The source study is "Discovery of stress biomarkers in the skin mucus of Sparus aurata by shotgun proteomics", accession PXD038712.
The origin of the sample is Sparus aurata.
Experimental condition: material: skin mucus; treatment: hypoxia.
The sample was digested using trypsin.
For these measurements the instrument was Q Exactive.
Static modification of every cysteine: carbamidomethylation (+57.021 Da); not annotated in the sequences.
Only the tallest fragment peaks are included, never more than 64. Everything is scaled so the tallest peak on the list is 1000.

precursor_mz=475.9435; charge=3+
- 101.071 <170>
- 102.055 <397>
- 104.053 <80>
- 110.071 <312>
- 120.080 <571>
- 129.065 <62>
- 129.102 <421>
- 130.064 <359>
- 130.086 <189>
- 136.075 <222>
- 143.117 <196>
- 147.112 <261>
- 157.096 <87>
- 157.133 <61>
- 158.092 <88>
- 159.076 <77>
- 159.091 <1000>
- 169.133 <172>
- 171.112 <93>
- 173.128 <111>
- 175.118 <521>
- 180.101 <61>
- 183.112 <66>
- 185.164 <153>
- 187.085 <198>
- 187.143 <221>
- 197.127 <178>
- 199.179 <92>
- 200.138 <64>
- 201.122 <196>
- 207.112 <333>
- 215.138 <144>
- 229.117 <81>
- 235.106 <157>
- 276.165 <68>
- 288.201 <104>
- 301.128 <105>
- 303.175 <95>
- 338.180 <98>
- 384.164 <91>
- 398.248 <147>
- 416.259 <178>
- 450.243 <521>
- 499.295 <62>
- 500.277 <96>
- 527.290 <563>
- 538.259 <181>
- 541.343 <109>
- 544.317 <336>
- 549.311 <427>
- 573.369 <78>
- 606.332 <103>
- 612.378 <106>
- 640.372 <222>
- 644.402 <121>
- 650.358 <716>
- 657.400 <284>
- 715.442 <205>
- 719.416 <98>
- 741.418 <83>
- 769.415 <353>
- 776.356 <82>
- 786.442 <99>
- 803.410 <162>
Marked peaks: {"y1+": 175.118, "y2+": 288.201, "y3+": 416.259, "y4+": 544.317, "y5+": 657.400, "y6+": 786.442, "b3+": 398.248, "b4+": 527.290, "b5+": 640.372, "b6+": 769.415, "y1-NH3+": 158.092, "a4+": 499.295, "a5+": 612.378, "a6+": 741.418, "immonium Q": 101.071, "immonium E": 102.055}
Ranking:
1. RQLELELQQLR | 0.99
PTMs: none | Formula: C61H108N20O19 | Backbone bonds with an ion: 8 of 10 | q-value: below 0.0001 | From protein: Envoplakin a (evpla, A0A671YGU6) | Location: 1376-1386